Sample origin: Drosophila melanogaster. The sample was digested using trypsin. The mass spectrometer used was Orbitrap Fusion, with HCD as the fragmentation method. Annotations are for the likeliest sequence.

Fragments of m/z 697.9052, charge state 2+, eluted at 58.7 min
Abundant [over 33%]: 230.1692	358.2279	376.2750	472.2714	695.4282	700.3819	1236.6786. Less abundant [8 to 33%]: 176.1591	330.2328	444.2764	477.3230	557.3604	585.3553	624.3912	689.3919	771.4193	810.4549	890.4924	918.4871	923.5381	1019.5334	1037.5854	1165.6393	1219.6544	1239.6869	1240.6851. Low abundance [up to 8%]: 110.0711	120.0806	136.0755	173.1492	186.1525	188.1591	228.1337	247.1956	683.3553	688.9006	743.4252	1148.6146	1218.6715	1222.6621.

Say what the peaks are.
immonium F: 120.0806
internal-NL: 228.1337
tag ion: 230.1692
a(1): 330.2328
b(1): 358.2279
y(1): 376.2750
a(2): 444.2764
b(2): 472.2714
y(2): 477.3230
a(3): 557.3604
b(3): 585.3553
y(3): 624.3912
b(4)-NH3: 683.3553
parent-H2O++: 688.9006
parent-NH3++: 689.3919
y(4): 695.4282
b(4): 700.3819
a(5): 743.4252
b(5): 771.4193
y(5): 810.4549
a(6): 890.4924
b(6): 918.4871
y(6): 923.5381
b(7): 1019.5334
y(7): 1037.5854

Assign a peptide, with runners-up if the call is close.
(tmt)-QNLDAFTK(tmt)
Estimated confidence: 99%
Other candidates: none in contention